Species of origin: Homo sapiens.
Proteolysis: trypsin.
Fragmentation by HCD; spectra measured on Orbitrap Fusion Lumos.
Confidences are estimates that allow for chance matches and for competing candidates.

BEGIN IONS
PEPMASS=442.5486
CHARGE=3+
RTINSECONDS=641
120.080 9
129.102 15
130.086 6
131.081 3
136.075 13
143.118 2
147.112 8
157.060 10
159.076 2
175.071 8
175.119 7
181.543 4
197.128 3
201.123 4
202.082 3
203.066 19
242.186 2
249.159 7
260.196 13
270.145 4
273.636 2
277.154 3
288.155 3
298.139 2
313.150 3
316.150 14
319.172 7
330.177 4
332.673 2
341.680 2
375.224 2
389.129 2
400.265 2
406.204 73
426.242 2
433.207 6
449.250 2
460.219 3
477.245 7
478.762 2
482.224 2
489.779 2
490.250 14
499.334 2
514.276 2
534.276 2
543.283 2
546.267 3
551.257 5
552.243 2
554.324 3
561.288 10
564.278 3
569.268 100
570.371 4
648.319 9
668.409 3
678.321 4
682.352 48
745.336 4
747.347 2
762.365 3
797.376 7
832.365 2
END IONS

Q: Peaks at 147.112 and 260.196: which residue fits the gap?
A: With a residue mass of 113.084, leucine or isoleucine (L/I) matches the gap of 113.084.

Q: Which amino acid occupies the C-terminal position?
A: The residue is lysine (K).

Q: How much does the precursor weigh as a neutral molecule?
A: A neutral mass of 1324.624 Da follows from (m/z − 1.00728) × 3.

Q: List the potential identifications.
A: KSNFSNSADDIK (high, 99%)

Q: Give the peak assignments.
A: 120.080 -> immonium F, 129.102 -> y1-H2O+, 130.086 -> y1-NH3+, 147.112 -> y1+, 242.186 -> y2-H2O+, 260.196 -> y2+, 273.636 -> b5-H2O++, 313.150 -> b3-NH3+, 316.150 -> y6-NH3++, 330.177 -> b3+, 375.224 -> y3+, 389.129 -> internal-SADD, 449.250 -> a4+, 460.219 -> b4-NH3+, 477.245 -> b4+, 490.250 -> y4+, 546.267 -> b5-H2O+, 561.288 -> y5+, 564.278 -> b5+, 648.319 -> y6+, 678.321 -> b6+, 745.336 -> y7-NH3+, 747.347 -> b7-H2O+, 762.365 -> y7+, 832.365 -> y8-NH3+
Probable co-eluting peptide: SDLYSSGR, 2+, precursor 442.71. Ions: 175.119 -> y1+, 203.066 -> b2+, 319.172 -> y3+, 406.204 -> y4+, 569.268 -> y5+, 682.352 -> y6+, 797.376 -> y7+